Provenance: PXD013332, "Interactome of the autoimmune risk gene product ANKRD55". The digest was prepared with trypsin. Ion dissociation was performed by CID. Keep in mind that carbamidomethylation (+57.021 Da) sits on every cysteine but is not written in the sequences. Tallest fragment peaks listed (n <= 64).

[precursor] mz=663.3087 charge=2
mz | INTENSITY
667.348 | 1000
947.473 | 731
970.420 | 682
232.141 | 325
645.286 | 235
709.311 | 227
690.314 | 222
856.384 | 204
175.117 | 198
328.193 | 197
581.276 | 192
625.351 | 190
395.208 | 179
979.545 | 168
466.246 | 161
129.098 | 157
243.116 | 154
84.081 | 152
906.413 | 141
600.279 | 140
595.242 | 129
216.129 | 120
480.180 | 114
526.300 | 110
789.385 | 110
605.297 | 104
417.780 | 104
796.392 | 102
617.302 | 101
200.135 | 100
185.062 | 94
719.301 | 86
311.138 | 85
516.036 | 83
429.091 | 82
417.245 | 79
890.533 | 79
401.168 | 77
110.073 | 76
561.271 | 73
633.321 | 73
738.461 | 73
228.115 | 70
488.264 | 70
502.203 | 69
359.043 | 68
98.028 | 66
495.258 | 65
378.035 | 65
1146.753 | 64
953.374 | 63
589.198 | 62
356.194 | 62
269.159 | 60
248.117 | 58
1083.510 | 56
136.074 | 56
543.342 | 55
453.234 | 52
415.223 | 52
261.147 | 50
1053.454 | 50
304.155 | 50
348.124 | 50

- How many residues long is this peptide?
  It contains 12 residues.

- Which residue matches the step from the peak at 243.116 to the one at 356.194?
  The gap comes to 113.078. The residue that fits is leucine or isoleucine (L/I), residue mass 113.084.

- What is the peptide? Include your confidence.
  - GANINM(ox)QDAYGR, probability 99%

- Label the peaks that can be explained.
  immonium Y	136.074
y1	175.117
y2	232.141
b3	243.116
b4	356.194
y3	395.208
y4	466.246
y5	581.276
y7	856.384
y8-CH4SO	906.413
y8-NH3	953.374
y8	970.420
y9	1083.510

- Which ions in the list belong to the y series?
  y1, y2, y3, y4, y5, y7, y8 and y9.

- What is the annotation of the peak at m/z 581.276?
  m/z 581.276, ion y5, the last 5 residues (DAYGR), charge 1+.

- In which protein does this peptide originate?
  Ankyrin repeat domain-containing protein 55 (ANKRD55, Q3KP44), residues 84 to 95.